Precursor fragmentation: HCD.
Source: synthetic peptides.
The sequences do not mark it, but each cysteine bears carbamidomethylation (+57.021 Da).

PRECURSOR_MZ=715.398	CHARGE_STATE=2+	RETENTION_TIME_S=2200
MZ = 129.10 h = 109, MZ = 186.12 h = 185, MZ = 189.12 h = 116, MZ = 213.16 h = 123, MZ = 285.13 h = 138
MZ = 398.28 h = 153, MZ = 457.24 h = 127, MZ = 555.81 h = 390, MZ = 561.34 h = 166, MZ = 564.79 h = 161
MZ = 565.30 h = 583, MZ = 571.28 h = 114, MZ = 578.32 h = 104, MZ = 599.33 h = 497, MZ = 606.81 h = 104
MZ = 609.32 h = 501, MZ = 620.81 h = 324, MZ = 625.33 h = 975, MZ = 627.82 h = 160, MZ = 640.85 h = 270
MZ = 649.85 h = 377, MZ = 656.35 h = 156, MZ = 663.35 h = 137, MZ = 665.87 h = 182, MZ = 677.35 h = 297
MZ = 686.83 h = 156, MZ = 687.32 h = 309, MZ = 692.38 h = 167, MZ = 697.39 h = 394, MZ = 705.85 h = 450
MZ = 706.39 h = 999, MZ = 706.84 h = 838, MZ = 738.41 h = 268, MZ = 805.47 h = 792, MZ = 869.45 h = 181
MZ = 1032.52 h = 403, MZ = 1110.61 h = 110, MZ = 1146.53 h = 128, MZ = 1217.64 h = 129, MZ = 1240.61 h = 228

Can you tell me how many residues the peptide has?
Peptide length = 13 residues.

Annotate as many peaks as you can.
457.24	y4
625.33	y6
738.41	y7
869.45	y8
1032.52	y9
1217.64	y11
609.32	y11++
665.87	y12++
213.16	b2
398.28	b4
561.34	b5
692.38	b6
805.47	b7
1110.61	b10
555.81	b10++
599.33	b11++
649.85	b12++
640.85	b12-H2O++
706.39	p-H2O++
186.12	GK internal

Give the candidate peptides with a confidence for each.
* VLGKYMLPAHSTL - almost certain

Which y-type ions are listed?
y4, y6, y7, y8, y9, y11 and y12.

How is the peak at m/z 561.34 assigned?
m/z 561.34 is assigned as b5, that is, the first 5 residues (VLGKY), charge 1+.

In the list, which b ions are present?
b2, b4, b5, b6, b7, b10, b11 and b12.

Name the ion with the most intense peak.
That's p-H2O++ at m/z 706.39, in other words the whole peptide after loss of water.